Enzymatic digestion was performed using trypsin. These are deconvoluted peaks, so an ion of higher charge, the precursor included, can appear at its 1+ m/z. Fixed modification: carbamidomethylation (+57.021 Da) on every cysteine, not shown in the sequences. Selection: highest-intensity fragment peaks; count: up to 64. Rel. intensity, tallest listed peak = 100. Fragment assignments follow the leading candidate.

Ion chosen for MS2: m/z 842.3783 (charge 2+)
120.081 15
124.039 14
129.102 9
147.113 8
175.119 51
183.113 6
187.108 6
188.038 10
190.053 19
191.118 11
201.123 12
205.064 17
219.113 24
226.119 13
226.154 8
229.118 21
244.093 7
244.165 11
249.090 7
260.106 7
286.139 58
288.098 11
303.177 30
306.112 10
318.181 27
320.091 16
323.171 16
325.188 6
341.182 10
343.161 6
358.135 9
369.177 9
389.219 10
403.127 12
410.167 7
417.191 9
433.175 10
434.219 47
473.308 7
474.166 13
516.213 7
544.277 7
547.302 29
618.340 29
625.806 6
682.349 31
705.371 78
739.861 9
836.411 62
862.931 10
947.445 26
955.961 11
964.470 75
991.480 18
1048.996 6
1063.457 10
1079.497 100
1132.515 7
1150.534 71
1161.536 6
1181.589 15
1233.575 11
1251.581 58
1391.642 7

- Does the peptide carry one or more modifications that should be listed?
  Yes, the peptide has oxidation on M4.

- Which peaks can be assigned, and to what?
  y1 +R 175.12, y2 +Q 303.18, y3 +M 434.22, y4 +L 547.30, y5 +A 618.34, y6 +S 705.37, y7 +M 836.41, y8 +Q 964.47, y9 +D 1079.50, y10 +A 1150.53, y11 +T 1251.58, b2 +LD 229.12, b3 +G 286.14, b4 +M[Oxidation] 433.18, y3-NH3 417.19, y8-NH3 947.45, y10-H2O 1132.52, y11-H2O 1233.58, y13-CH4SO 1391.64, b4-CH4SO 369.18, b5-H2O 516.21, a2 201.12, int. GM[Oxidation] 205.06, int. DQ 244.09, int. M[Oxidation]T 249.09, int. QM 260.11, int. GM[Oxidation]T 306.11, int. DGM[Oxidation] 320.09

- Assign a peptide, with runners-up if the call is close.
  LDGM[Oxidation]TADQMSALMQR
Match probability: 0.99

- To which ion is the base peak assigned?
  m/z 1079.497 is y9: the last 9 residues (DQMSALMQR), charge 1+.

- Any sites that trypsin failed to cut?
  Missed sites: 0.

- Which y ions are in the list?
  y1, y2, y3, y4, y5, y6, y7, y8, y9, y10 and y11.